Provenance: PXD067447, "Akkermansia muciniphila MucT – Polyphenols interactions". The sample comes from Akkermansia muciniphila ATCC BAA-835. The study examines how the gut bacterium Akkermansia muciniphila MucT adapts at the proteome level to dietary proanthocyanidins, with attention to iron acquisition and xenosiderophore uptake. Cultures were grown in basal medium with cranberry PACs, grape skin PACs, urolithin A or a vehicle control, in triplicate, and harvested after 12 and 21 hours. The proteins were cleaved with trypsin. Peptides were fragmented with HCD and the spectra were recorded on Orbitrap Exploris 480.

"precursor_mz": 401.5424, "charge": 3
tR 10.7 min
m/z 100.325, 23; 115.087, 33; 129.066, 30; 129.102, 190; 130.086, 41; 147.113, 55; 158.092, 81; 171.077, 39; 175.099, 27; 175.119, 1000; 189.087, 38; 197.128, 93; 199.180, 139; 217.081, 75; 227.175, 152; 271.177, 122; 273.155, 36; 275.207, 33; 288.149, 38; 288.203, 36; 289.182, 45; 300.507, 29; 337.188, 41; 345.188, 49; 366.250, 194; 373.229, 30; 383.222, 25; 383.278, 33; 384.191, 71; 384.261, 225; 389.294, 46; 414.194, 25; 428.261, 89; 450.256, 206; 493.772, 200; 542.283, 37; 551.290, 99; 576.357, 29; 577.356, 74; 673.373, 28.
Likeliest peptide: TDSPLASEARR
Confidence: 0.99
Next best: none close
Modifications: none | Calculated mass: 1201.6051 Da | Precursor mass error: +0.2 ppm | Explained intensity: 47% | Bond coverage: 5 of 10 | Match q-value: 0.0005 | Protein: Ferredoxin (Amuc_1611, B2ULY7) | Precursor neutral mass: 1201.605 Da | Residues whose order the peaks leave open: P4-L5, A6-R10
Assigned peaks:
158.092	y1-17
175.119	y1
189.087	a2
217.081	b2
300.507	y8^3
345.188	y6^2
450.256	y8^2
493.772	y9^2
542.283	y10-18^2
551.290	y10^2